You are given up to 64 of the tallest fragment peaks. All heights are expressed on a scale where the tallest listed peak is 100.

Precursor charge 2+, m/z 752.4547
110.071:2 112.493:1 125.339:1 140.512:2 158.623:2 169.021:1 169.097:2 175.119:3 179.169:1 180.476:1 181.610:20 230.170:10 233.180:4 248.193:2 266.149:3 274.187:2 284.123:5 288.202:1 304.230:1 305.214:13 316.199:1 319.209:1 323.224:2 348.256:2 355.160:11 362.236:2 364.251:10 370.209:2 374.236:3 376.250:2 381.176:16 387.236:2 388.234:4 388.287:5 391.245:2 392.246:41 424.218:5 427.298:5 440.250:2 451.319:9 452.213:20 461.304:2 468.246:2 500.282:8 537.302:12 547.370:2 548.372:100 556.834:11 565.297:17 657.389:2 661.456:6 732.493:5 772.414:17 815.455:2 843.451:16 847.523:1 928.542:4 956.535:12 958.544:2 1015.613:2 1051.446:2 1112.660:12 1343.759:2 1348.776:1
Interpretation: [TMTpro]-SPPADAIPK[TMTpro] [99%]
Formula: C56[13C]14H116N12[15N]4O19
Monoisotopic mass: 1502.8954 Da
Precursor error: -0.4 ppm
Share of listed intensity explained: 73%
Bond coverage: 7 of 8
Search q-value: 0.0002
Protein's organism: Homo sapiens
Precursor neutral mass: 1502.895 Da
Order not fixed by the main ion series: P3-A4
What each peak is: 169.10 is internal PA | 266.15 is internal PPA | 284.12 is internal PAD | 305.21 is whole tag | 355.16 is internal PADA | 364.25 is a1+ | 381.18 is internal PPAD | 392.25 is b1+ | 451.32 is y1+ | 452.21 is internal PPADA | 461.30 is a2+ | 468.25 is internal PADAI | 548.37 is y2+ | 556.83 is y8++ | 565.30 is internal PPADAI | 657.39 is b4+ | 661.46 is y3+ | 732.49 is y4+ | 772.41 is b5+ | 815.46 is a6+ | 843.45 is b6+ | 847.52 is y5+ | 928.54 is a7+ | 956.54 is b7+ | 1015.61 is y7+ | 1112.66 is y8+

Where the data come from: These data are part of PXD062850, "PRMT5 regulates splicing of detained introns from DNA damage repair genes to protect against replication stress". This one is from Homo sapiens. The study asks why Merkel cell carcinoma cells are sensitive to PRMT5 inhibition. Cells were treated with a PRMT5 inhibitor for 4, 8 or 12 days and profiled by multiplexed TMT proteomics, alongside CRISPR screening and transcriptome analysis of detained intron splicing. Conditions of this sample: material: Merkel cell carcinoma cells. The digestion used trypsin. Mass spectrometer Orbitrap Eclipse, fragmentation HCD.